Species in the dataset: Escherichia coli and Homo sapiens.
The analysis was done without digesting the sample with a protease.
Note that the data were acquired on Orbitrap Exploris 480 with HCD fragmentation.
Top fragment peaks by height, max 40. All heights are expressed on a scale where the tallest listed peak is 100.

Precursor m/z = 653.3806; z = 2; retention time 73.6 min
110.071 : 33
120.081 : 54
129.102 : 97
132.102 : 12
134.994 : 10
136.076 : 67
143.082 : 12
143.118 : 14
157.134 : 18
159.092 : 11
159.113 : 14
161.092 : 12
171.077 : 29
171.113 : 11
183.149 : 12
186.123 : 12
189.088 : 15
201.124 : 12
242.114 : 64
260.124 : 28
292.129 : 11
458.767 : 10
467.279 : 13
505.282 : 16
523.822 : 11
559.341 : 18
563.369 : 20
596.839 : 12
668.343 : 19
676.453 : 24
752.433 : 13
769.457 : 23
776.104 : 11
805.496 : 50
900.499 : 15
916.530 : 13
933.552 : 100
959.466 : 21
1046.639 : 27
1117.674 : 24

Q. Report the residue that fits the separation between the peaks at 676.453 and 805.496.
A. The step is 129.043; glutamate (E) has residue mass 129.043 and matches it.

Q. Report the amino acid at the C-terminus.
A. L/I = leucine or isoleucine.

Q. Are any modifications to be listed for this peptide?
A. Negative.

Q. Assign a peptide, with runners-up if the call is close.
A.
1) STAIQELFKRI: 0.99

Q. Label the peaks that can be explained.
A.
imm. F: 120.081
y1: 132.102
a2: 161.092
b2-H2O: 171.077
b2: 189.088
b3-H2O: 242.114
b3: 260.124
y7-NH3++: 458.767
y7++: 467.279
y8++: 523.822
y9++: 559.341
y4: 563.369
y5: 676.453
y6: 805.496
y7-NH3: 916.530
y7: 933.552
y8: 1046.639
y9: 1117.674